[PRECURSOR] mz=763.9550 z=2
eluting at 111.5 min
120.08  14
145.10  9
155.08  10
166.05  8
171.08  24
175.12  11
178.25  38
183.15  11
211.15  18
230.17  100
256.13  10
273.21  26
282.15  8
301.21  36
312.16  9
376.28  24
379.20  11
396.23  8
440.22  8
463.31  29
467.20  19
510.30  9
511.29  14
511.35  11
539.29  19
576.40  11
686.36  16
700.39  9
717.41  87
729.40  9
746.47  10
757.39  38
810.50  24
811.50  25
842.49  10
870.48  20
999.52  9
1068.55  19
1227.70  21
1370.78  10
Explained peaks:
| m/z | ion |
|---|---|
| 175.12 | y1 |
| 717.41 | y6 |
| 301.21 | b1 |
| 511.35 | b3 |
| 810.50 | b6 |
| 700.39 | y6-17 |
| 273.21 | a1 |
| 396.23 | int PLAN |
| 510.30 | int PLLAD |
| 120.08 | immonium F |
| 230.17 | tag ion |
Suggested sequence: [TMT6plex]-APLLADPLANFR
How sure: 0.90
Runners-up: none close
Modifications: a TMT 6/10/11-plex tag on the N-terminus; Formula: C68[13C]4H116N17[15N]O18; Calculated mass: 1525.8820 Da; Precursor error: +8.8 ppm; Explained intensity: 42%; Bond coverage: 4 of 11; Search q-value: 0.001; Precursor neutral mass: 1525.895 Da

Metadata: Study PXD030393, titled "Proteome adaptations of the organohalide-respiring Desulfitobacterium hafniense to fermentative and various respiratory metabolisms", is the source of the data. The biological source of the sample is Desulfitobacterium hafniense DCB-2. Sample details: strain: DCB-2; material: cells; extract: OFF-Gel peptide fraction; fraction: 02. Digestion of the proteins employed trypsin. The instrument in this experiment was Orbitrap Fusion Lumos; ions were fragmented by HCD.